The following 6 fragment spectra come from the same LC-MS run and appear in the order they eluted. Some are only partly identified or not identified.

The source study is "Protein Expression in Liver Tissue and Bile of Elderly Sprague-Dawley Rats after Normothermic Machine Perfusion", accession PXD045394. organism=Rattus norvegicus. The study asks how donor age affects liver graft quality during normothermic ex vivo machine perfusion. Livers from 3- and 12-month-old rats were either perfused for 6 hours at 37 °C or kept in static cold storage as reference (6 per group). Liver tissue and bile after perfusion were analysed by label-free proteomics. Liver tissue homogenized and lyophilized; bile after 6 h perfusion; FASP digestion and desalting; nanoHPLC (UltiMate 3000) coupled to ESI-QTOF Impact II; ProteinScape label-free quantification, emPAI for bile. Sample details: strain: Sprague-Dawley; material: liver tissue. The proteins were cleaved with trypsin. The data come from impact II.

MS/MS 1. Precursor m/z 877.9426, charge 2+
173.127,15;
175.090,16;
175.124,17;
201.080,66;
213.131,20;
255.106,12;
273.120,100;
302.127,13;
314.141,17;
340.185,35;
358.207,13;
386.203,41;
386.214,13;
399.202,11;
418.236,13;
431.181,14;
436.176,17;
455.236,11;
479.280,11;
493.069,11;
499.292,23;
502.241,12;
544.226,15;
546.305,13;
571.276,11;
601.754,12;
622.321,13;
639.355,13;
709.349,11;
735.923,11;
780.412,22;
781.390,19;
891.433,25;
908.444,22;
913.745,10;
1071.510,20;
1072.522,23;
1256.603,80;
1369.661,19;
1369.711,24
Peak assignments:
mz,ion
546.31,y5+
780.41,y7+
908.44,y8+
1071.51,y9+
1256.60,y11+
1369.71,y12+
273.12,b3+
386.20,b4+
499.29,b5+
891.43,y8-NH3+
255.11,b3-H2O+
358.21,a4+
1072.52,y9+ isotope
Interpretation: SNAILGQYQAYSGQVR - 90%
Modifications: none | Theoretical neutral mass: 1753.8747 Da | Share of listed intensity explained: 48% | Protein: GDH/6PGL endoplasmic bifunctional protein (H6pd, A6IUC4)

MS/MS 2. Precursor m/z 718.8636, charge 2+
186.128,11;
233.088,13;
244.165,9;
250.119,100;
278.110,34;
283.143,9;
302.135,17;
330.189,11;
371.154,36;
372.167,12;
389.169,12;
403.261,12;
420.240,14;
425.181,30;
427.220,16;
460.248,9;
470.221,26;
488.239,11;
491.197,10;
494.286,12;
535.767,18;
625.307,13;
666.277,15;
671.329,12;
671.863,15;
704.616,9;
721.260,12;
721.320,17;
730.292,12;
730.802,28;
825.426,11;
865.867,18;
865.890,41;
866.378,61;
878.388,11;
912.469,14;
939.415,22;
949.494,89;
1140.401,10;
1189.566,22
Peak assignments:
mz,ion
625.31,y5+
949.49,y8+
302.14,b3+
389.17,b4+
488.24,b5+
371.15,b4-H2O+
470.22,b5-H2O+
Interpretation: SVDSVPNLVTDYK - 90%
Modifications: none | Theoretical neutral mass: 1435.7195 Da | Share of listed intensity explained: 24% | Protein: All-trans-retinol dehydrogenase [NAD(+)] ADH4 (Adh4, Q64563)

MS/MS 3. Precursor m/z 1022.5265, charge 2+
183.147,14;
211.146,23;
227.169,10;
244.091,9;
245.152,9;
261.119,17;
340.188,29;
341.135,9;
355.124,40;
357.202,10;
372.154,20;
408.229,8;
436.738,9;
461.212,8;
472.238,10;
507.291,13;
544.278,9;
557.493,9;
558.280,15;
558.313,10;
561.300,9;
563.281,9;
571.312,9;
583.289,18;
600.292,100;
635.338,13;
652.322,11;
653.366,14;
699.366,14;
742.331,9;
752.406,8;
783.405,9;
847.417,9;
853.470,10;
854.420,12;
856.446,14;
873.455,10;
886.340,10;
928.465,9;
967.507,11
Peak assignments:
mz,ion
261.12,y2+
600.29,y5+
699.37,y6+
244.09,y2-NH3+
372.15,y3-H2O+
653.37,b7-H2O+
854.42,b9-H2O+
967.51,b10-H2O+
340.19,int PLE
Interpretation: IQASVATNSIASTTVPLENQ - 60%

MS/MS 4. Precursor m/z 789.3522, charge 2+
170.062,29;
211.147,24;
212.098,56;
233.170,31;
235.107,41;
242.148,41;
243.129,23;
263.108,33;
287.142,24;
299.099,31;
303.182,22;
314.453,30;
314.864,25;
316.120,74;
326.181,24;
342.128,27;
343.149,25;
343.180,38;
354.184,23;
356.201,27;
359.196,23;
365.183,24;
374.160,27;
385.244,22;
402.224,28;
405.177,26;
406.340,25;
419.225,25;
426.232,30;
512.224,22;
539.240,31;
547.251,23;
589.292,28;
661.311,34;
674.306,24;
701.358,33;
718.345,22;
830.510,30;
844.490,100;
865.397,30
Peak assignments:
mz,ion
419.23,y4+
718.35,y7+
235.11,b2+
Interpretation: SFWEYFGQNSQGK - 90%
Modifications: none | Theoretical neutral mass: 1576.6947 Da | Share of listed intensity explained: 7% | Protein: Apolipoprotein A-V (Apoa5, Q9QUH3)

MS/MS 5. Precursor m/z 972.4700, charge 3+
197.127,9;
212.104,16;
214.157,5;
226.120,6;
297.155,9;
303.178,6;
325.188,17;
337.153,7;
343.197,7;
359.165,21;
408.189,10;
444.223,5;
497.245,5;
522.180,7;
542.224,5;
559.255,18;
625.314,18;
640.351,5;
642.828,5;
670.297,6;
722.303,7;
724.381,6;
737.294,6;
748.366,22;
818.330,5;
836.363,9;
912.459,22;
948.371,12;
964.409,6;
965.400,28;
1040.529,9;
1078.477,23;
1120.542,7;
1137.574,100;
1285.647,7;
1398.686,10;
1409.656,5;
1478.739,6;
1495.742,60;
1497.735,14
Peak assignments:
mz,ion
303.18,y3+
625.31,y6+
724.38,y7+
912.46,y9+
1040.53,y10+
1137.57,y11+
642.83,y12++
1398.69,y13+
1495.74,y14+
748.37,y14++
343.20,b3+
1120.54,y11-NH3+
1478.74,y14-NH3+
197.13,b2-H2O+
325.19,b3-H2O+
212.10,int PN
226.12,int QP
297.16,int PQA
444.22,int PQAF
522.18,int DYNE
Interpretation: LTQPQAFDYNEIPNFPQSTVQGHAGR - 90%
Modifications: none | Theoretical neutral mass: 2914.3998 Da | Share of listed intensity explained: 63% | Protein: Purine nucleoside phosphorylase (Pnp, P85973)

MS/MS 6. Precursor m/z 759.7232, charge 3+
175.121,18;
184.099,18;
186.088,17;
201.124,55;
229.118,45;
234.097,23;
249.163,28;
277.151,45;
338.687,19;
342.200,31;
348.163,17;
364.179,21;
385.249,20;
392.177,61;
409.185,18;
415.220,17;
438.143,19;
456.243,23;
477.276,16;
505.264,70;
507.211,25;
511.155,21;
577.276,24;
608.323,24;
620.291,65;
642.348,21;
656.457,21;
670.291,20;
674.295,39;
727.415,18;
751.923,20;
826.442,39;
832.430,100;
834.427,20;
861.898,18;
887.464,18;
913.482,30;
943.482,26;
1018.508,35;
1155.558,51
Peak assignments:
mz,ion
832.43,y8+
1018.51,y9+
1155.56,y10+
229.12,b2+
392.18,b3+
505.26,b4+
620.29,b5+
201.12,a2+
342.20,int LDL
507.21,int DYLD
Interpretation: LDYLDLYLIHWPQGFQAGK - 90%
Modifications: none | Theoretical neutral mass: 2276.1630 Da | Share of listed intensity explained: 44%